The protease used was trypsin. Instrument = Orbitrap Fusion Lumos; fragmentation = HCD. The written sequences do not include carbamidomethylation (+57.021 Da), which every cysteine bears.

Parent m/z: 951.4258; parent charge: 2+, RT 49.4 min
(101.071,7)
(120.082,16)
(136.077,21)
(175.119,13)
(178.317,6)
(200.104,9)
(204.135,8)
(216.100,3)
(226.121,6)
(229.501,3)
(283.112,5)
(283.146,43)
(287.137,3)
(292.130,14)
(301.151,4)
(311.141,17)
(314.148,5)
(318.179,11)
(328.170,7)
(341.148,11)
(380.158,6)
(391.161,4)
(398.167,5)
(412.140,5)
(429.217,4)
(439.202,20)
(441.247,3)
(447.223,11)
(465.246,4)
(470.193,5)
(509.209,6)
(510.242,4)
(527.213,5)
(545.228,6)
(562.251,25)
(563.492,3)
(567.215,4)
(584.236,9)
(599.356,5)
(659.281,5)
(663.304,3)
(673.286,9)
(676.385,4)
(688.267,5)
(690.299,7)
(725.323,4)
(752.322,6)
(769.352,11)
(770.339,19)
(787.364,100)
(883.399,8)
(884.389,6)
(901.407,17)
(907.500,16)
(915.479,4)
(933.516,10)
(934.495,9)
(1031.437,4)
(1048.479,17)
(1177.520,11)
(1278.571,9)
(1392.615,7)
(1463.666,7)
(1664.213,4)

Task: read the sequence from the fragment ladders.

The uncharged mass of the precursor at m/z 951.4258 (2+) is 1900.837 Da.

y series, read from the C-terminus, beginning at water plus a proton (19.018):
y2 204.135: +185.117 = a gap that may be G + K (this step gives no order)
y3 318.179: +114.044 = N
y4 447.223: +129.044 = E
y5 562.251: +115.028 = D
y7 787.364: +225.113 = a gap that may be P + Q (this step gives no order)
y8 901.407: +114.043 = N
y9 1048.479: +147.072 = F
y10 1177.520: +129.041 = E
y11 1278.571: +101.051 = T
y12 1392.615: +114.044 = N
y13 1463.666: +71.051 = A
Spacing between the final y ion and MH+: 438.18 = a gap, not read here

Stepping through the b ions from the N-terminus, beginning from a proton (1.007):
b2 311.141: +310.134 = a gap that may be F + Y (this step gives no order)
b3 439.202: +128.061 = Q
b4 510.242: +71.040 = A
b6 725.323: +215.081 = a gap that may be N + T, or Q + S (this step gives no order)

Putting the steps together: [310.134 Da]QANTEFN[225.113 Da]DEN[185.117 Da]. This is not a full sequence.

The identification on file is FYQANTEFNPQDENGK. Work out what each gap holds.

310.134 = FY (calculated 310.132)
225.113 = PQ (calculated 225.111)
185.117 = GK (calculated 185.116)
Peptide mass: 1900.823 Da (calculated).

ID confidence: high
Labelled peaks:
immonium Q 101.071
immonium F 120.082
immonium Y 136.077
internal QA 200.104
y2 204.135
internal NT 216.100
internal PQ 226.121
a2 283.146
internal ANT 287.137
internal YQ 292.130
y3-NH3 301.151
b2 311.141
internal QAN 314.148
y3 318.179
internal PQD 341.148
internal EFN 391.161
y4-H2O 429.217
b3 439.202
y4 447.223
internal PQDE 470.193
b4 510.242
y5-NH3 545.228
y5 562.251
internal PQDEN 584.236
y6-NH3 673.286
b6 725.323
y7-H2O 769.352
y7-NH3 770.339
y7 787.364
y8-H2O 883.399
y8-NH3 884.389
y8 901.407
y9 1048.479
y10 1177.520
y11 1278.571
y12 1392.615
y13 1463.666